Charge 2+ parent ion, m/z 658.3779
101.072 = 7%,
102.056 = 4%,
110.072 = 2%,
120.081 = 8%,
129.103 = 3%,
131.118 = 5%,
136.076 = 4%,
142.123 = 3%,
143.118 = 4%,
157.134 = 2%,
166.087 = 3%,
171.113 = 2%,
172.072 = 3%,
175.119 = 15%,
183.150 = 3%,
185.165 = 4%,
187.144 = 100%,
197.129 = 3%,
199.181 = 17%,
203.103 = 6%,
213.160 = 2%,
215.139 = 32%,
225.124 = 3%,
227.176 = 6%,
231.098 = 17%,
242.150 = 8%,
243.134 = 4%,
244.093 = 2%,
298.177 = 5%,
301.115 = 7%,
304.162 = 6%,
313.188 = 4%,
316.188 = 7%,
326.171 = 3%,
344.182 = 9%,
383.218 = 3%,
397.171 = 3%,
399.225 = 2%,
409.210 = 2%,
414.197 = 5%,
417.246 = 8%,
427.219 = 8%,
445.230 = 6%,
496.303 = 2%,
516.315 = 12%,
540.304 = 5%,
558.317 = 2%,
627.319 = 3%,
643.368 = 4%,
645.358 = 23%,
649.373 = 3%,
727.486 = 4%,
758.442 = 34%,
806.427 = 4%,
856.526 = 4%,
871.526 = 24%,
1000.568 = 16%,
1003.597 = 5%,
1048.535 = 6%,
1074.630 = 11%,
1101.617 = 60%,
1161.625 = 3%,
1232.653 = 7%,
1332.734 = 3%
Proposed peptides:
#1 TITELLEVLER: confident
PTMs: none
Chemical formula: C58H102N14O20
Theoretical neutral mass: 1314.7395 Da
Explained intensity: 76%
Bonds covered: 9 of 10
Species: Photorhabdus laumondii
Matched peaks: immonium E at 102.056, y1 at 175.119, VL-CO internal at 185.165, a2 at 187.144, b2-H2O at 197.129, LL-CO internal at 199.181, TE-CO internal at 203.103, VL internal at 213.160, b2 at 215.139, EL-H2O internal at 225.124, LL internal at 227.176, TE internal at 231.098, EL internal at 243.134, b3-H2O at 298.177, y2 at 304.162, b3 at 316.188, ITE-H2O internal at 326.171, ITE internal at 344.182, y3 at 417.246, b4-H2O at 427.219, b4 at 445.230, y4 at 516.315, b5-H2O at 540.304, b5 at 558.317, y5 at 645.358, prec-H2O 2+ at 649.373, y6 at 758.442, y7 at 871.526, y8 at 1000.568, y9 at 1101.617

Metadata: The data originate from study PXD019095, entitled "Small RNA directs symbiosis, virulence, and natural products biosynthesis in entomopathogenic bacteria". Sample species: Photorhabdus laumondii. Digestion of the proteins employed trypsin. Measured on Q Exactive.